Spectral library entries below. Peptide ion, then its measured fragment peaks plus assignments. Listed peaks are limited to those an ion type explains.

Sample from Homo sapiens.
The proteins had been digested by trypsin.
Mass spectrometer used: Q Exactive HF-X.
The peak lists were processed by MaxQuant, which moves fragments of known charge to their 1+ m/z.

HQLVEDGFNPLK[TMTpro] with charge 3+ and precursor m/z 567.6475
110.072 (75.8) "imm H"
120.081 (95.7) "imm F"
177.103 (4.4) "int(GF-CO)"
183.149 (20.9) "int(PL-CO)"
205.097 (1.5) "int(GF)"
211.144 (4.9) "int(PL)"
212.103 (1.7) "int(NP)"
214.155 (2.1) "int(QL-CO)"
227.066 (2.3) "int(ED-H2O)"
242.150 (3.1) "int(QL)"
245.077 (3.0) "int(ED)"
248.114 (4.3) "b2-H2O+"
249.098 (10.6) "b2-NH3+"
262.119 (4.0) "int(FN)"
266.125 (34.7) "b2+"
305.214 (20.3) "cleaved tag"
341.218 (2.9) "int(QLV)"
361.198 (13.0) "b3-H2O+"
379.209 (18.3) "b3+"
450.282 (3.6) "a4+"
451.320 (100.0) "y1+"
478.278 (19.3) "b4+"
564.405 (39.0) "y2+"
579.326 (1.9) "a5+"
607.320 (8.5) "b5+"
661.458 (57.3) "y3+"
704.337 (1.7) "b6-H2O+"
722.347 (5.2) "b6+"
761.357 (2.9) "b7-H2O+"
775.499 (1.5) "y4+"
779.369 (19.1) "b7+"
898.443 (6.0) "a8+"
926.436 (8.6) "b8+"
1040.480 (7.0) "b9+"
Probability: 0.99

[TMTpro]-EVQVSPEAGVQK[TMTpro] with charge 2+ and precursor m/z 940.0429
227.103 (4.3) "int(PE)"
228.134 (6.4) "int(VQ)"
298.140 (4.4) "int(PEA)"
305.214 (28.5) "cleaved tag"
315.166 (2.3) "int(QVS)"
355.161 (3.5) "int(PEAG)"
406.262 (14.1) "a1+"
434.257 (80.0) "b1+"
451.320 (64.4) "y1+"
454.229 (5.0) "int(PEAGV)"
505.331 (12.4) "a2+"
533.326 (47.1) "b2+"
561.368 (4.9) "y2-H2O+"
562.352 (13.4) "y2-NH3+"
579.379 (46.3) "y2+"
582.287 (4.3) "int(PEAGVQ)"
633.391 (13.2) "a3+"
661.385 (100.0) "b3+"
678.448 (13.6) "y3+"
732.459 (15.1) "a4+"
735.469 (34.9) "y4+"
760.453 (66.6) "b4+"
806.507 (31.5) "y5+"
819.491 (6.4) "a5+"
829.474 (14.0) "b5-H2O+"
847.485 (62.5) "b5+"
917.537 (3.2) "y6-H2O+"
935.548 (3.7) "y6+"
1014.589 (3.6) "y7-H2O+"
1015.580 (2.2) "y7-NH3+"
1032.602 (79.0) "y7+"
1045.588 (4.6) "a7+"
1073.579 (14.9) "b7+"
1101.621 (2.9) "y8-H2O+"
1119.634 (47.2) "y8+"
1144.618 (12.0) "b8+"
1201.641 (12.0) "b9+"
1218.703 (13.0) "y9+"
1272.712 (2.4) "a10+"
1300.709 (10.1) "b10+"
1329.735 (5.9) "y10-NH3+"
1346.760 (8.1) "y10+"
1428.766 (7.8) "b11+"
1445.827 (6.4) "y11+"
1879.084 (63.4) "p+"
Probability: 0.99